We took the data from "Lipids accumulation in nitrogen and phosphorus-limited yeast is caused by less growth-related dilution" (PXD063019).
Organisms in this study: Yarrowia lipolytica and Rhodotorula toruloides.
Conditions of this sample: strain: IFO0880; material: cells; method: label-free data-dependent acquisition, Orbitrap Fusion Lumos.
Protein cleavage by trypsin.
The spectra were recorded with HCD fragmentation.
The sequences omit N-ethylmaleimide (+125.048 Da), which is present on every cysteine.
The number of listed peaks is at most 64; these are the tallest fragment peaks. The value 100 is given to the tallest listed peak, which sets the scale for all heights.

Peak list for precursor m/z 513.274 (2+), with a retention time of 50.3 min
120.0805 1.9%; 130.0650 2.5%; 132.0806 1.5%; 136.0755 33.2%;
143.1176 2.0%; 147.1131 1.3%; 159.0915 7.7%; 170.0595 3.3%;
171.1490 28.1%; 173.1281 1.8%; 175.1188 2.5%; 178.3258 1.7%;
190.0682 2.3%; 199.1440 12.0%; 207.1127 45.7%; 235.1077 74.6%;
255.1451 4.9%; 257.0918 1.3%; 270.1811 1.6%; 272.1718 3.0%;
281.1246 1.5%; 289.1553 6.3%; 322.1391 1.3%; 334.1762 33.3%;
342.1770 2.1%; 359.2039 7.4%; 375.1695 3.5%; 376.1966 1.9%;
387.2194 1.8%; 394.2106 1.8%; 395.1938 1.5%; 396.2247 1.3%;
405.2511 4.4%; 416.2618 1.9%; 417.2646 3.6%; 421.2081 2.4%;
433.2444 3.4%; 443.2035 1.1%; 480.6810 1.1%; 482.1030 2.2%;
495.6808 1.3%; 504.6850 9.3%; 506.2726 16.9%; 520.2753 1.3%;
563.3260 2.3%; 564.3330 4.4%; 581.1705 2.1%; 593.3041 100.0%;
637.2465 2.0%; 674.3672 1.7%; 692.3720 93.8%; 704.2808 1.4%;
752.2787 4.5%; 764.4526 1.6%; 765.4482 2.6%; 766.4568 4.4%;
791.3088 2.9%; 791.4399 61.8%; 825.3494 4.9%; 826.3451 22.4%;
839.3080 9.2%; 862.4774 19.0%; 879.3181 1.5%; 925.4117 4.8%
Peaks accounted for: 175.1188 -> y1, 272.1718 -> y2, 359.2039 -> y3, 506.2726 -> y4, 593.3041 -> y5, 692.3720 -> y6, 791.4399 -> y7, 396.2247 -> y7++, 862.4774 -> y8, 235.1077 -> b2, 334.1762 -> b3, 433.2444 -> b4, 520.2753 -> b5, 255.1451 -> y2-NH3, 342.1770 -> y3-NH3, 674.3672 -> y6-H2O, 387.2194 -> y7-H2O++, 207.1127 -> a2, 405.2511 -> a4, 171.1490 -> VV-CO internal, 199.1440 -> VV internal, 270.1811 -> AVV internal, 322.1391 -> SFS internal, 421.2081 -> VSFS internal, 120.0805 -> imm(F), 136.0755 -> imm(Y)
Best candidate: YAVVSFSPR, 99%
PTMs: none
Calculated mass: 1024.5342 Da
Backbone bonds with an ion: 8 of 8
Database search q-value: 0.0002
Neutral mass: 1024.533 Da